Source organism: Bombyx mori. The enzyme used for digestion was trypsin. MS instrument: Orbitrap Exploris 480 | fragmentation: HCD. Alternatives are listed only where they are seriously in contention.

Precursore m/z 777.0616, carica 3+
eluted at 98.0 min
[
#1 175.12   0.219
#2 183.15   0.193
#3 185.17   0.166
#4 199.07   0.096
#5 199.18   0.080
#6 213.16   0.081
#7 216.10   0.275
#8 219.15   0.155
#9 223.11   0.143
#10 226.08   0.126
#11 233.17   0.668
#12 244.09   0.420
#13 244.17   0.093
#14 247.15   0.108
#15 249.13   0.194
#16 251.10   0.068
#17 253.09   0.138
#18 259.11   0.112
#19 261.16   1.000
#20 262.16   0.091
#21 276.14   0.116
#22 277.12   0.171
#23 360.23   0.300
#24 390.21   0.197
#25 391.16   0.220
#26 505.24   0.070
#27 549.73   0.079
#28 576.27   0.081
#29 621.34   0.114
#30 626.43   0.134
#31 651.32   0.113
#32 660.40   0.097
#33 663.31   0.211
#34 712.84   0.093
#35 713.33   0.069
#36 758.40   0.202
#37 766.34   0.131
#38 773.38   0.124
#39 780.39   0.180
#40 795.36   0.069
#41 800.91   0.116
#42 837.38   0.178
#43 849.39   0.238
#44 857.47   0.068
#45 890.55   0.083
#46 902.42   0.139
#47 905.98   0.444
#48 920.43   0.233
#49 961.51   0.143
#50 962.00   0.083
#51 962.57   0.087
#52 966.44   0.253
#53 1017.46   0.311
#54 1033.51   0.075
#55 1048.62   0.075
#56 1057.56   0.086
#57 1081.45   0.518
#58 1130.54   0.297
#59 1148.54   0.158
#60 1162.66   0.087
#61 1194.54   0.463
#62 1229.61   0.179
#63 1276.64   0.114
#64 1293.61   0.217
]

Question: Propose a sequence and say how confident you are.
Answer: NEFQPIGGPIKDIAWSADSQR (prob. 99%)

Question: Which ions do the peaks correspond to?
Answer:
- y1, 175.12
- a2, 216.10
- b2-H2O, 226.08
- b2, 244.09
- y3, 390.21
- b3, 391.16
- y4, 505.24
- y5, 576.27
- y6, 663.31
- y15 2+, 800.91
- y7, 849.39
- y16 2+, 857.47
- y8-H2O, 902.42
- y17 2+, 905.98
- y8, 920.43
- y18-NH3 2+, 961.51
- y9, 1033.51
- y10-H2O, 1130.54
- y10, 1148.54
- y11, 1276.64
Another precursor seems to contribute: LFVLDEADEM[Oxidation]LSR/2 at m/z 777.38, with b2 261.16, b3 360.23, y5 651.32, y6 766.34, y7 837.38, y9 1081.45, y10 1194.54, y11 1293.61